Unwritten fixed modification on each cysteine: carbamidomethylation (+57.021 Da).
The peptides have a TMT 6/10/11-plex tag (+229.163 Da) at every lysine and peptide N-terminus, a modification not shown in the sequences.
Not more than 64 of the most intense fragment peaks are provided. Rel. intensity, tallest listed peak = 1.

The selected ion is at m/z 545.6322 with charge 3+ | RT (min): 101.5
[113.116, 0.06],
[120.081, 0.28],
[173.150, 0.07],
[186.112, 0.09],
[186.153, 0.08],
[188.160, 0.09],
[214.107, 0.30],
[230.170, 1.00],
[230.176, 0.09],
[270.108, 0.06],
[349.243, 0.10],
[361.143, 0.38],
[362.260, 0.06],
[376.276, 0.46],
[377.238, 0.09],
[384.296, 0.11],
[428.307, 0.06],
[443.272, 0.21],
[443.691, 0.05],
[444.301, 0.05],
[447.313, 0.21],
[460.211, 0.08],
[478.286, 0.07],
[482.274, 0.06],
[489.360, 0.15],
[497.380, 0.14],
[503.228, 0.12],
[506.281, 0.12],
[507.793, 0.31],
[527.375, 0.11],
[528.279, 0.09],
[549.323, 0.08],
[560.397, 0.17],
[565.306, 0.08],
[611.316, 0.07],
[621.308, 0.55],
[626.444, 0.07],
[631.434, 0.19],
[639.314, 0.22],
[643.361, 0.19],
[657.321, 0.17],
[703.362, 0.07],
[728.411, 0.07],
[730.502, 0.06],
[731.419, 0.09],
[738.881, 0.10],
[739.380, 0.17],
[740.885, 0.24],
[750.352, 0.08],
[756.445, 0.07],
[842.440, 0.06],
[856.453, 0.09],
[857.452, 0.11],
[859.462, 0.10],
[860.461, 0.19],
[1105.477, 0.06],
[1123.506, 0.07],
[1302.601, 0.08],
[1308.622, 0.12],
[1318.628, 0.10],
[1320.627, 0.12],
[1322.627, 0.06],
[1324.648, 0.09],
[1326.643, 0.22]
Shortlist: unassigned
Neutral mass: 1633.875 Da

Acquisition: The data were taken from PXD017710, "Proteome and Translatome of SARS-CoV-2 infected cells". The origin of the sample is Homo sapiens. Sample conditions: run type: fraction series; material: cells; fraction: 4. The digestion used trypsin. Precursors were fragmented using HCD; instrument: Q Exactive HF.